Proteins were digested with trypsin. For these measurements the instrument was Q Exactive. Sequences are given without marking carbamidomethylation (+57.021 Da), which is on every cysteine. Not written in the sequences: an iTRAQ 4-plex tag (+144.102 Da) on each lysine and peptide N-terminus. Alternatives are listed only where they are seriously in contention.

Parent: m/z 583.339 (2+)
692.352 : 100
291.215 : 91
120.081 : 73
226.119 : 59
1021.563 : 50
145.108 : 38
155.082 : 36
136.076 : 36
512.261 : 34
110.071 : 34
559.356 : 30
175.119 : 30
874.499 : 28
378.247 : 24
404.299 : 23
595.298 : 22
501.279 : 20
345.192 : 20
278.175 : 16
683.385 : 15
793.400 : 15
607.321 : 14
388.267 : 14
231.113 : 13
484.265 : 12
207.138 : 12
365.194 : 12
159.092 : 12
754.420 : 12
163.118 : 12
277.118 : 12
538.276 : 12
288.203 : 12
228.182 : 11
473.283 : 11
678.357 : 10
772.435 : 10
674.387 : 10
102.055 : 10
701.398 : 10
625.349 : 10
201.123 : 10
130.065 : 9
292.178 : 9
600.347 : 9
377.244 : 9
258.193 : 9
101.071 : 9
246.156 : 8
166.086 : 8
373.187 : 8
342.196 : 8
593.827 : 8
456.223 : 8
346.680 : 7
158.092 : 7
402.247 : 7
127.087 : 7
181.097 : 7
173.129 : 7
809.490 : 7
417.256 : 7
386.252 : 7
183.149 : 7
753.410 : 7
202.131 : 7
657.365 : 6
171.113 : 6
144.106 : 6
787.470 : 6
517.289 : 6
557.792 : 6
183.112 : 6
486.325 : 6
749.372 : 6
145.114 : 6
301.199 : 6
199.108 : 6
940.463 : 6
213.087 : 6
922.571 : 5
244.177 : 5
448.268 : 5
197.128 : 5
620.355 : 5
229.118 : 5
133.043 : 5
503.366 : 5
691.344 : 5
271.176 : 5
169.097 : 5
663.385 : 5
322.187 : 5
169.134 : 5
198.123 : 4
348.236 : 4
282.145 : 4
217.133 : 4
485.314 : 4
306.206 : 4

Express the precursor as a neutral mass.
The expression (m/z − 1.00728) × 2 evaluates to 1164.663 Da.

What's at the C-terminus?
Residue: arginine (R).

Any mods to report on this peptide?
The answer is no.

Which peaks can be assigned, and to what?
imm. F = 120.081; intact tag = 145.108; y(5)+ = 559.356; y(1)+ = 175.119; y(8)+ = 874.499; b(4)+ = 607.321; y(2)+ = 288.203; b(5)+ = 678.357; y(6)+ = 674.387; b(1)+ = 292.178; y(1)-NH3+ = 158.092; y(7)+ = 787.470; y(2)-NH3+ = 271.176

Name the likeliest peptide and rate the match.
FSLDALSLR
Confidence in the match: 99%

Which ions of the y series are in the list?
y1, y2, y5, y6, y7 and y8.